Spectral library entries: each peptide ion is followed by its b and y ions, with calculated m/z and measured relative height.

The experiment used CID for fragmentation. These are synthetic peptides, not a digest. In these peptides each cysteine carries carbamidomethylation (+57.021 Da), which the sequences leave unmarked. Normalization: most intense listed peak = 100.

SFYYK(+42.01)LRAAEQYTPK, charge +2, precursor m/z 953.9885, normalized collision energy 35
- m/z 345.213 (I 8) <y3>
- m/z 398.171 (I 6) <b3>
- m/z 418.711 (I 2) <y7++>
- m/z 508.277 (I 2) <y4>
- m/z 561.234 (I 3) <b4>
- m/z 588.822 (I 5) <y10++>
- m/z 636.335 (I 16) <y5>
- m/z 673.875 (I 3) <y11++>
- m/z 700.354 (I 8) <b11++>
- m/z 731.340 (I 5) <b5>
- m/z 755.407 (I 7) <y12++>
- m/z 765.378 (I 10) <y6>
- m/z 781.886 (I 10) <b12++>
- m/z 832.409 (I 15) <b13++>
- m/z 836.415 (I 14) <y7>
- m/z 844.424 (I 6) <b6>
- m/z 880.936 (I 9) <b14++>
- m/z 907.452 (I 10) <y8>
- m/z 910.473 (I 6) <y14++>
- m/z 1000.525 (I 15) <b7>
- m/z 1063.553 (I 8) <y9>
- m/z 1071.562 (I 6) <b8>
- m/z 1142.599 (I 22) <b9>
- m/z 1176.637 (I 10) <y10>
- m/z 1271.642 (I 57) <b10>
- m/z 1346.743 (I 7) <y11>
- m/z 1399.700 (I 22) <b11>
- m/z 1562.764 (I 25) <b12>
- m/z 1663.812 (I 100) <b13>
- m/z 1672.869 (I 1) <y13>
- m/z 1760.864 (I 3) <b14>

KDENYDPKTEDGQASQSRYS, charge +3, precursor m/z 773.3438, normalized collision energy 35
- m/z 244.129 (I 1) <b2>
- m/z 373.172 (I 1) <b3>
- m/z 425.214 (I 3) <y3>
- m/z 487.215 (I 3) <b4>
- m/z 512.246 (I 11) <y4>
- m/z 546.254 (I 1) <b9++>
- m/z 610.775 (I 3) <b10++>
- m/z 640.305 (I 8) <y5>
- m/z 650.278 (I 5) <b5>
- m/z 664.789 (I 3) <y12++>
- m/z 668.289 (I 34) <b11++>
- m/z 696.799 (I 16) <b12++>
- m/z 727.337 (I 26) <y6>
- m/z 728.837 (I 14) <y13++>
- m/z 760.829 (I 5) <b13++>
- m/z 765.305 (I 100) <b6>
- m/z 777.363 (I 18) <y14++>
- m/z 796.347 (I 4) <b14++>
- m/z 798.374 (I 23) <y7>
- m/z 834.877 (I 7) <y15++>
- m/z 839.863 (I 3) <b15++>
- m/z 903.892 (I 1) <b16++>
- m/z 916.408 (I 1) <y16++>
- m/z 926.433 (I 4) <y8>
- m/z 947.409 (I 5) <b17++>
- m/z 973.430 (I 7) <y17++>
- m/z 983.454 (I 64) <y9>
- m/z 990.453 (I 5) <b8>
- m/z 1025.459 (I 4) <b18++>
- m/z 1037.951 (I 8) <y18++>
- m/z 1095.464 (I 26) <y19++>
- m/z 1098.481 (I 10) <y10>
- m/z 1106.991 (I 10) <b19++>
- m/z 1227.524 (I 8) <y11>
- m/z 1328.571 (I 12) <y12>
- m/z 1553.719 (I 1) <y14>

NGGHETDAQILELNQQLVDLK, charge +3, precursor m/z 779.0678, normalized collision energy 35
- m/z 260.197 (I 9) <y2>
- m/z 356.138 (I 2) <b7++>
- m/z 358.221 (I 1) <y6++>
- m/z 375.224 (I 37) <y3>
- m/z 455.686 (I 3) <b9++>
- m/z 474.292 (I 14) <y4>
- m/z 512.228 (I 12) <b10++>
- m/z 535.814 (I 2) <y9++>
- m/z 568.770 (I 7) <b11++>
- m/z 587.376 (I 12) <y5>
- m/z 600.335 (I 2) <y10++>
- m/z 633.291 (I 30) <b12++>
- m/z 656.877 (I 4) <y11++>
- m/z 689.833 (I 16) <b13++>
- m/z 711.269 (I 2) <b7>
- m/z 713.419 (I 3) <y12++>
- m/z 715.435 (I 11) <y6>
- m/z 746.855 (I 9) <b14++>
- m/z 810.884 (I 14) <b15++>
- m/z 843.493 (I 9) <y7>
- m/z 874.914 (I 16) <b16++>
- m/z 910.365 (I 9) <b9>
- m/z 931.456 (I 36) <b17++>
- m/z 957.536 (I 20) <y8>
- m/z 980.990 (I 100) <b18++>
- m/z 1023.449 (I 10) <b10>
- m/z 1038.503 (I 22) <b19++>
- m/z 1054.055 (I 5) <y18++>
- m/z 1070.620 (I 8) <y9>
- m/z 1095.045 (I 45) <b20++>
- m/z 1136.533 (I 5) <b11>
- m/z 1199.663 (I 7) <y10>
- m/z 1265.576 (I 4) <b12>
- m/z 1312.747 (I 3) <y11>
- m/z 1378.660 (I 1) <b13>

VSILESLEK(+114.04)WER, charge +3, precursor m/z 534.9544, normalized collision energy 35
- m/z 175.119 (I 3) <y1>
- m/z 187.108 (I 11) <b2>
- m/z 300.192 (I 3) <b3>
- m/z 304.162 (I 4) <y2>
- m/z 366.693 (I 6) <y4++>
- m/z 413.276 (I 4) <b4>
- m/z 431.214 (I 6) <y5++>
- m/z 487.756 (I 5) <y6++>
- m/z 490.241 (I 15) <y3>
- m/z 557.311 (I 2) <b9++>
- m/z 595.794 (I 22) <y8++>
- m/z 629.350 (I 1) <b6>
- m/z 652.336 (I 51) <y9++>
- m/z 708.878 (I 100) <y10++>
- m/z 714.872 (I 2) <b11++>
- m/z 732.379 (I 6) <y4>
- m/z 752.394 (I 45) <y11++>
- m/z 861.421 (I 5) <y5>
- m/z 1061.537 (I 2) <y7>

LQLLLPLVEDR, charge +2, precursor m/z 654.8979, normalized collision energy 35
- m/z 242.150 (I 14) <b2>
- m/z 290.146 (I 1) <y2>
- m/z 355.234 (I 19) <b3>
- m/z 419.188 (I 4) <y3>
- m/z 468.318 (I 19) <b4>
- m/z 518.257 (I 3) <y4>
- m/z 534.327 (I 2) <y9++>
- m/z 581.402 (I 40) <b5>
- m/z 598.356 (I 2) <y10++>
- m/z 631.341 (I 2) <y5>
- m/z 728.394 (I 100) <y6>
- m/z 791.539 (I 2) <b7>
- m/z 841.478 (I 38) <y7>
- m/z 890.607 (I 4) <b8>
- m/z 954.562 (I 26) <y8>
- m/z 1019.650 (I 1) <b9>
- m/z 1067.646 (I 40) <y9>

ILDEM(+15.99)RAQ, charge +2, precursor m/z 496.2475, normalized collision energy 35
- m/z 147.076 (I 2) <y1>
- m/z 218.114 (I 1) <y2>
- m/z 227.175 (I 23) <b2>
- m/z 342.202 (I 9) <b3>
- m/z 374.215 (I 8) <y3>
- m/z 383.163 (I 8) <y6++>
- m/z 423.213 (I 2) <b7++>
- m/z 439.705 (I 24) <y7++>
- m/z 471.245 (I 4) <b4>
- m/z 521.250 (I 10) <y4>
- m/z 618.280 (I 2) <b5>
- m/z 650.293 (I 12) <y5>
- m/z 765.320 (I 100) <y6>
- m/z 774.381 (I 3) <b6>
- m/z 845.419 (I 15) <b7>
- m/z 878.404 (I 6) <y7>

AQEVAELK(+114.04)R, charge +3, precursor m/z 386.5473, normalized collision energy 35
- m/z 175.119 (I 16) <y1>
- m/z 200.103 (I 57) <b2>
- m/z 209.132 (I 3) <y2++>
- m/z 265.674 (I 29) <y3++>
- m/z 329.146 (I 15) <b3>
- m/z 330.195 (I 13) <y4++>
- m/z 365.714 (I 38) <y5++>
- m/z 415.248 (I 43) <y6++>
- m/z 417.257 (I 50) <y2>
- m/z 428.214 (I 16) <b4>
- m/z 479.769 (I 100) <y7++>
- m/z 492.261 (I 3) <b8++>
- m/z 499.251 (I 13) <b5>
- m/z 530.341 (I 39) <y3>
- m/z 543.799 (I 8) <y8++>
- m/z 628.294 (I 19) <b6>
- m/z 659.383 (I 15) <y4>
- m/z 730.421 (I 14) <y5>
- m/z 741.378 (I 2) <b7>

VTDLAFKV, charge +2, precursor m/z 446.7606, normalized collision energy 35
- m/z 201.123 (I 35) <b2>
- m/z 246.181 (I 17) <y2>
- m/z 316.150 (I 13) <b3>
- m/z 346.703 (I 5) <y6++>
- m/z 388.221 (I 39) <b7++>
- m/z 393.250 (I 27) <y3>
- m/z 397.226 (I 4) <y7++>
- m/z 429.234 (I 26) <b4>
- m/z 464.287 (I 39) <y4>
- m/z 500.271 (I 21) <b5>
- m/z 577.371 (I 17) <y5>
- m/z 647.340 (I 38) <b6>
- m/z 692.398 (I 100) <y6>
- m/z 775.435 (I 42) <b7>
- m/z 793.445 (I 22) <y7>

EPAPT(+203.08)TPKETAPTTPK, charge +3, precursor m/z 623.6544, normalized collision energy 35
- m/z 244.166 (I 4) <y2>
- m/z 272.160 (I 8) <y5++>
- m/z 422.724 (I 2) <y8++>
- m/z 446.261 (I 2) <y4>
- m/z 535.298 (I 12) <y10++>
- m/z 543.314 (I 42) <y5>
- m/z 585.822 (I 29) <y11++>
- m/z 614.351 (I 17) <y6>
- m/z 715.398 (I 6) <y7>
- m/z 737.885 (I 23) <y12++>
- m/z 786.412 (I 100) <y13++>
- m/z 813.399 (I 4) <b14++>
- m/z 821.930 (I 42) <y14++>
- m/z 844.441 (I 4) <y8>
- m/z 870.457 (I 4) <y15++>

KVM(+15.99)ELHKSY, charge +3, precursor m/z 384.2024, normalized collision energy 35
- m/z 182.081 (I 7) <y1>
- m/z 267.637 (I 11) <y4++>
- m/z 269.113 (I 4) <y2>
- m/z 324.179 (I 88) <y5++>
- m/z 375.206 (I 4) <b3>
- m/z 377.699 (I 100) <b6++>
- m/z 397.208 (I 9) <y3>
- m/z 441.747 (I 14) <b7++>
- m/z 462.218 (I 12) <y7++>
- m/z 485.263 (I 39) <b8++>
- m/z 504.249 (I 21) <b4>
- m/z 511.752 (I 26) <y8++>
- m/z 534.267 (I 14) <y4>

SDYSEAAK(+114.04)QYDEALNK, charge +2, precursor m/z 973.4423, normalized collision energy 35
- m/z 366.130 (I 5) <b3>
- m/z 374.240 (I 15) <y3>
- m/z 445.277 (I 28) <y4>
- m/z 453.162 (I 3) <b4>
- m/z 574.320 (I 45) <y5>
- m/z 582.204 (I 6) <b5>
- m/z 611.807 (I 4) <y9++>
- m/z 647.325 (I 5) <y10++>
- m/z 653.241 (I 16) <b6>
- m/z 682.844 (I 12) <y11++>
- m/z 686.786 (I 1) <b11++>
- m/z 689.346 (I 49) <y6>
- m/z 724.278 (I 25) <b7>
- m/z 747.365 (I 9) <y12++>
- m/z 751.307 (I 2) <b12++>
- m/z 786.826 (I 2) <b13++>
- m/z 790.881 (I 30) <y13++>
- m/z 843.368 (I 3) <b14++>
- m/z 852.410 (I 82) <y7>
- m/z 872.413 (I 75) <y14++>
- m/z 900.390 (I 2) <b15++>
- m/z 929.926 (I 6) <y15++>
- m/z 966.416 (I 1) <b8>
- m/z 980.468 (I 27) <y8>
- m/z 1094.475 (I 26) <b9>
- m/z 1222.606 (I 100) <y9>
- m/z 1257.538 (I 22) <b10>
- m/z 1293.643 (I 90) <y10>
- m/z 1364.680 (I 63) <y11>
- m/z 1372.565 (I 28) <b11>
- m/z 1493.723 (I 10) <y12>
- m/z 1501.608 (I 18) <b12>
- m/z 1572.645 (I 17) <b13>
- m/z 1580.755 (I 5) <y13>
- m/z 1685.729 (I 30) <b14>
- m/z 1799.772 (I 7) <b15>

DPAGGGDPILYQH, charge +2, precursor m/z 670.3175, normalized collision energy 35
- m/z 213.087 (I 4) <b2>
- m/z 284.124 (I 23) <b3>
- m/z 341.146 (I 13) <b4>
- m/z 398.167 (I 13) <b5>
- m/z 447.199 (I 25) <y3>
- m/z 455.188 (I 15) <b6>
- m/z 500.248 (I 1) <y9++>
- m/z 528.759 (I 3) <y10++>
- m/z 560.283 (I 28) <y4>
- m/z 564.278 (I 10) <y11++>
- m/z 570.215 (I 58) <b7>
- m/z 612.804 (I 26) <y12++>
- m/z 770.420 (I 100) <y6>
- m/z 780.352 (I 22) <b9>
- m/z 885.446 (I 13) <y7>
- m/z 893.436 (I 32) <b10>
- m/z 942.468 (I 24) <y8>
- m/z 999.489 (I 38) <y9>
- m/z 1056.500 (I 76) <b11>
- m/z 1127.548 (I 13) <y11>
- m/z 1184.558 (I 13) <b12>

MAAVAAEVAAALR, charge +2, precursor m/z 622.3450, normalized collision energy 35
- m/z 175.119 (I 2) <y1>
- m/z 203.085 (I 5) <b2>
- m/z 274.122 (I 29) <b3>
- m/z 288.203 (I 20) <y2>
- m/z 359.240 (I 44) <y3>
- m/z 373.190 (I 22) <b4>
- m/z 430.277 (I 92) <y4>
- m/z 444.228 (I 21) <b5>
- m/z 485.788 (I 2) <y10++>
- m/z 501.314 (I 48) <y5>
- m/z 515.265 (I 20) <b6>
- m/z 521.306 (I 7) <y11++>
- m/z 556.825 (I 3) <y12++>
- m/z 600.383 (I 28) <y6>
- m/z 644.307 (I 23) <b7>
- m/z 729.425 (I 47) <y7>
- m/z 743.376 (I 36) <b8>
- m/z 800.462 (I 69) <y8>
- m/z 814.413 (I 65) <b9>
- m/z 871.500 (I 100) <y9>
- m/z 885.450 (I 33) <b10>
- m/z 956.487 (I 27) <b11>
- m/z 970.568 (I 20) <y10>
- m/z 1041.605 (I 14) <y11>
- m/z 1069.571 (I 21) <b12>
- m/z 1112.642 (I 2) <y12>

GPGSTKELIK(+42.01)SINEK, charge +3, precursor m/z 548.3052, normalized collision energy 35
- m/z 212.103 (I 3) <b3>
- m/z 276.155 (I 3) <y2>
- m/z 295.661 (I 2) <y5++>
- m/z 299.135 (I 5) <b4>
- m/z 380.714 (I 34) <y6++>
- m/z 385.706 (I 6) <b8++>
- m/z 390.198 (I 16) <y3>
- m/z 400.183 (I 3) <b5>
- m/z 437.256 (I 25) <y7++>
- m/z 442.248 (I 28) <b9++>
- m/z 493.798 (I 5) <y8++>
- m/z 503.282 (I 16) <y4>
- m/z 527.301 (I 68) <b10++>
- m/z 528.278 (I 8) <b6>
- m/z 570.817 (I 7) <b11++>
- m/z 590.314 (I 99) <y5>
- m/z 622.366 (I 11) <y10++>
- m/z 627.359 (I 4) <b12++>
- m/z 657.320 (I 4) <b7>
- m/z 672.890 (I 30) <y11++>
- m/z 684.380 (I 7) <b13++>
- m/z 716.406 (I 10) <y12++>
- m/z 744.917 (I 100) <y13++>
- m/z 748.901 (I 6) <b14++>
- m/z 760.420 (I 76) <y6>
- m/z 770.404 (I 32) <b8>
- m/z 873.504 (I 9) <y7>
- m/z 883.488 (I 17) <b9>
- m/z 1053.594 (I 3) <b10>